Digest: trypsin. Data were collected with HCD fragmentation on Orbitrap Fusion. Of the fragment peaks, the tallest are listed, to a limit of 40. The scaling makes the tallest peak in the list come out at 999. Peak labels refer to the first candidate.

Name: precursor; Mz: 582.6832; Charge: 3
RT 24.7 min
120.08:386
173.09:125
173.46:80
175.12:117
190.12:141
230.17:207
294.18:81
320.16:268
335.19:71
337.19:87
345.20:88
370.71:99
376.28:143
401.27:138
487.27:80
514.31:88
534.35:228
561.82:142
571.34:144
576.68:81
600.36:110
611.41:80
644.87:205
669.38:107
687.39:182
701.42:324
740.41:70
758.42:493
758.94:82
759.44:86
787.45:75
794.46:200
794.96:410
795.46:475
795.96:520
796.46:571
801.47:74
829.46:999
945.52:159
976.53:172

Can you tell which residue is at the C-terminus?
That is arginine (R).

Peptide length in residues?
It contains 11 residues.

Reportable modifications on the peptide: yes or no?
Yes, the following: a TMT 6/10/11-plex tag on the N-terminus and a TMT 6/10/11-plex tag on K3.

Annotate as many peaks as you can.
{"175.12": "y1", "945.52": "y8", "345.20": "b1", "401.27": "b3^2", "514.31": "b5^2", "571.34": "b6^2", "644.87": "b7^2", "701.42": "b8^2", "576.68": "parent-H2O^3", "120.08": "imm(F)", "230.17": "intact tag"}

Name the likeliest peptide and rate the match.
- [TMT6plex]-DVK[TMT6plex]PENFLIGR 99%